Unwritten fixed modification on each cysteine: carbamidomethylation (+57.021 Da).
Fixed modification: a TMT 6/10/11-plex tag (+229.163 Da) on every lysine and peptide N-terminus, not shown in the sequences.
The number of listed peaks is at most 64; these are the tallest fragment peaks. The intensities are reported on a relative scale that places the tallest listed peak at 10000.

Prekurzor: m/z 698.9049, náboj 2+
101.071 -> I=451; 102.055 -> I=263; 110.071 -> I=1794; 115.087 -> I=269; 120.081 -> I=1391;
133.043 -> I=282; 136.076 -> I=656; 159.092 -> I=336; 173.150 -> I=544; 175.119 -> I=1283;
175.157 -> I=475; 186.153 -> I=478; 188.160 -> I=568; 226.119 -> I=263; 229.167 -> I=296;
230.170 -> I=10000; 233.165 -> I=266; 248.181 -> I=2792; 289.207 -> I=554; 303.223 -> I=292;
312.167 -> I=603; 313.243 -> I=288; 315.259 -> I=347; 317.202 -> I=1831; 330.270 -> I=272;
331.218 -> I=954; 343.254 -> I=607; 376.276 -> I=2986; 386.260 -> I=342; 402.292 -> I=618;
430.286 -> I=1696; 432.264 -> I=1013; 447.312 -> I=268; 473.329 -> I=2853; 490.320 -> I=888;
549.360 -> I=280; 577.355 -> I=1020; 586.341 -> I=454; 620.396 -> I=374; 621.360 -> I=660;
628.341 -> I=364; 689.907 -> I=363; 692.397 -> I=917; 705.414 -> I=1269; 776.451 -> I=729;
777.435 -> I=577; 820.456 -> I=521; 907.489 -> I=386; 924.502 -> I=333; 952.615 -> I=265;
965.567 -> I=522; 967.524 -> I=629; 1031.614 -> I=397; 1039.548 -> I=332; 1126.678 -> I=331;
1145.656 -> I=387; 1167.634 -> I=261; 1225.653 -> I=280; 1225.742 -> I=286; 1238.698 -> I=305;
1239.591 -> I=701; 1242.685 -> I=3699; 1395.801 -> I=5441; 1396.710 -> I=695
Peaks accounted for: 376.276 [y1], 490.320 [y2], 621.360 [y3], 692.397 [y4], 820.456 [y5], 967.524 [y6], 317.202 [b1], 430.286 [b2], 577.355 [b3], 705.414 [b4], 776.451 [b5], 907.489 [b6], 289.207 [a1], 402.292 [a2], 549.360 [a3], 689.907 [precursor-H2O 2+], 101.071 [immonium Q], 120.081 [immonium F], 230.170 [tag ion]
First choice: SLFQAMNK [secure]
PTMs: only the fixed ones
Formula: C57[13C]8H107N13[15N]2O16S
Calculated monoisotopic mass: 1395.7950 Da
Intensity explained: 44%
Bond coverage: 7 of 7
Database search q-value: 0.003
Source protein: Desmoplakin (DSP, P15924)
Precursor neutral mass: 1395.795 Da
Stretches of unproven order: none

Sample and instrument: The sample was prepared from Homo sapiens. Digestion: trypsin. These spectra were measured on Q Exactive HF-X. Fragment peaks have been charge-reduced to 1+ wherever their charge could be determined.